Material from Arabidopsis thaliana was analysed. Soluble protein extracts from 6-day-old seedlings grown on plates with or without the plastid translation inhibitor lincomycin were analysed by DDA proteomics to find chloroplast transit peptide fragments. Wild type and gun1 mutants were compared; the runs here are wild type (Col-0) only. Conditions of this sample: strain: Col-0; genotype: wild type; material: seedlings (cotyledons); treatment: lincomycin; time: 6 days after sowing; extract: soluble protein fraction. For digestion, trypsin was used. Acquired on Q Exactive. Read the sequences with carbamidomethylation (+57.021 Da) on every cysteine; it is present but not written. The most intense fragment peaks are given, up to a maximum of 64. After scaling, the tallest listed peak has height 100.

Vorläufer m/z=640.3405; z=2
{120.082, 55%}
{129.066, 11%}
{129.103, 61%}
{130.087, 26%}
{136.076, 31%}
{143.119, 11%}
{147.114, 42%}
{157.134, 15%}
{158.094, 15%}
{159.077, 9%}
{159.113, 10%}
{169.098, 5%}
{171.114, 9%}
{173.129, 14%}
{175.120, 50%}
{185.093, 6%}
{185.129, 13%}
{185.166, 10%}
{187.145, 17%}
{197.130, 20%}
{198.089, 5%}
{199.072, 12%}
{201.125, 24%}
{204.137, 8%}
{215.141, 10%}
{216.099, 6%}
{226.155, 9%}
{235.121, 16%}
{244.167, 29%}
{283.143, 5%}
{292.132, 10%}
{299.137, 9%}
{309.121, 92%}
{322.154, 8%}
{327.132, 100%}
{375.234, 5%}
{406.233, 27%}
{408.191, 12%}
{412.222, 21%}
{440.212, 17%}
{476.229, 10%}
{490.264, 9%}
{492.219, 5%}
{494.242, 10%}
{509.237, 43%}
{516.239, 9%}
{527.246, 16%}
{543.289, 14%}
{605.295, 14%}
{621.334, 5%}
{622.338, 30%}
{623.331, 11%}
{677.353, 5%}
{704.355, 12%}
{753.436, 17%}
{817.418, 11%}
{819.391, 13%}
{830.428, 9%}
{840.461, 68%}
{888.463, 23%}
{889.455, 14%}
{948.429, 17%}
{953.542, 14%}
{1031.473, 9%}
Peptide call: (-17.03)-QSQISIPHSATK (prob. 99%)
Chemical formula: C55H90N16O19
Monoisotopic mass: 1278.6568 Da
Explained intensity: 56%
Neutral mass: 1278.666 Da
Order taken from the database: Q1-S2, I6-P7, S9-T11
Interpreted peaks:
y1-H2O	129.103
y1-NH3	130.087
y1	147.114
internal-SA	159.077
internal-IS-CO	173.129
internal-SQ-H2O	198.089
b2	199.072
internal-IS	201.125
internal-SQ	216.099
internal-PH	235.121
a3	299.137
b3-H2O	309.121
internal-PHS	322.154
b3	327.132
y4	406.233
y8-NH3(2+)	412.222
b4	440.212
b5-H2O	509.237
b5	527.246
y5	543.289
y6-H2O	622.338
y7	753.436
y8	840.461
y9	953.542